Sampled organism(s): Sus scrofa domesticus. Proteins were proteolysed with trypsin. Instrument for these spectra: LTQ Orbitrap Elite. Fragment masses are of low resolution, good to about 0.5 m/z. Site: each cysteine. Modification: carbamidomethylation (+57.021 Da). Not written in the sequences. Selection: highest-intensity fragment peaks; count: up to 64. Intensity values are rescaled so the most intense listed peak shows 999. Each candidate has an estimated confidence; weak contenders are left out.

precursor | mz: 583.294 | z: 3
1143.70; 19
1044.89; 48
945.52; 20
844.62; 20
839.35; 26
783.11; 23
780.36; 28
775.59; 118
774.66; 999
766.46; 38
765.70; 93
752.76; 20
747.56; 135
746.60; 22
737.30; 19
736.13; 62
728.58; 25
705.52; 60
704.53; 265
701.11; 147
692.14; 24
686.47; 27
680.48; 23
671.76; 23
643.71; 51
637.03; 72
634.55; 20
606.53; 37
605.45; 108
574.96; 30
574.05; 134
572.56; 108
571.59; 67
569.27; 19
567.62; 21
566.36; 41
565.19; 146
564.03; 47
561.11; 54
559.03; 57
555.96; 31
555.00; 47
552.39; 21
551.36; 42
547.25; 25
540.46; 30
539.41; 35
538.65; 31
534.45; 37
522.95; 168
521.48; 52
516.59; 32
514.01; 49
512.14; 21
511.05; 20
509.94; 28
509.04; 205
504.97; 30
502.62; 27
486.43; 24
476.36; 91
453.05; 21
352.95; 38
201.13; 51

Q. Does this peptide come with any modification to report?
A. No, there is none to report.

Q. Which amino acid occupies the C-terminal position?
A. R, that is, arginine.

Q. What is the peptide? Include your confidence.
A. AEFDLMHTVVESLTR (prob. 99%)

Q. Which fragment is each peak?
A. 201.13 = b2 | 453.05 = y8++ | 476.36 = y4 | 521.48 = y9++ | 522.95 = b9++ | 572.56 = b10++ | 605.45 = y5 | 606.53 = y5 isotope | 637.03 = b11++ | 680.48 = b12++ | 686.47 = y6-H2O | 701.11 = y12++ | 704.53 = y6 | 705.52 = y6 isotope | 765.70 = y13-H2O++ | 774.66 = y13++ | 945.52 = b8 | 1143.70 = b10